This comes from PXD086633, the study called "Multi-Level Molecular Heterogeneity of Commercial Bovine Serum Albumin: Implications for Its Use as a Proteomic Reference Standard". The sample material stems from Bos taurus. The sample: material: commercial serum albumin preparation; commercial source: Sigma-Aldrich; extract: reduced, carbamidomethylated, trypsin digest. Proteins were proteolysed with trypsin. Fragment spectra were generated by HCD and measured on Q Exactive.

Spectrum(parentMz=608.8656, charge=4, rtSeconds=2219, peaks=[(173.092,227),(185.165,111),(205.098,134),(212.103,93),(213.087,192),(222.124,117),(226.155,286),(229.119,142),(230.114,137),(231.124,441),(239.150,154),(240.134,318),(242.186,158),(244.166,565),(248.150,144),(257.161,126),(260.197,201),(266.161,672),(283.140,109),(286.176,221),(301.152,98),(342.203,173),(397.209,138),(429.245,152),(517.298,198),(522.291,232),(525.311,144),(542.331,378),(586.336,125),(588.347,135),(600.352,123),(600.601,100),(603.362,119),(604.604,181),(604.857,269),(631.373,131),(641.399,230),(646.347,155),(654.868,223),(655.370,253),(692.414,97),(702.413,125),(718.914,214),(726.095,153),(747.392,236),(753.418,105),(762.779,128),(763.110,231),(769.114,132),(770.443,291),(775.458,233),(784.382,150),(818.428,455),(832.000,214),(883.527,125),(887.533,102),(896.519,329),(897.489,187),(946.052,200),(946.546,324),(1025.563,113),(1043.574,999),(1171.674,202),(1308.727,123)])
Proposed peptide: KQTALVELLKHKPKATEEQLK
Assignment confidence: 99%
Also possible: none found
Modifications: none
Chemical formula: C109H190N30O32
Theoretical neutral mass: 2431.4162 Da
Mass error: +7.0 ppm
Bonds covered: 17 of 20
Protein: Albumin (ALB, P02769)
Protein positions: 548-568
Species: Bos taurus
Stretches of unproven order: K1-Q2, P13-K14, E18-Q19
Labelled peaks: 260.20 y2; 517.30 y4; 646.35 y5; 747.39 y6; 818.43 y7; 1043.57 y9; 522.29 y9++; 1171.67 y10; 586.34 y10++; 1308.73 y11; 654.87 y11++; 718.91 y12++; 775.46 y13++; 832.00 y14++; 896.52 y15++; 946.05 y16++; 692.41 y18+++; 726.10 y19+++; 257.16 b2; 429.25 b4; 542.33 b5; 641.40 b6; 770.44 b7; 883.53 b8; 762.78 b20+++; 242.19 y2-H2O; 1025.56 y9-H2O; 239.15 b2-H2O; 240.13 b2-NH3; 753.42 b7-NH3; 604.60 prec-NH3++++; 173.09 int TA; 212.10 int QT-H2O; 226.16 int KP; 229.12 int VE; 230.11 int QT; 266.16 int KH; 283.14 int QTA-H2O; 286.18 int TAL; 301.15 int QTA; 342.20 int LVE; 604.86 prec-NH3++++ isotope; 655.37 y11++ isotope; 763.11 b20+++ isotope; 946.55 y16++ isotope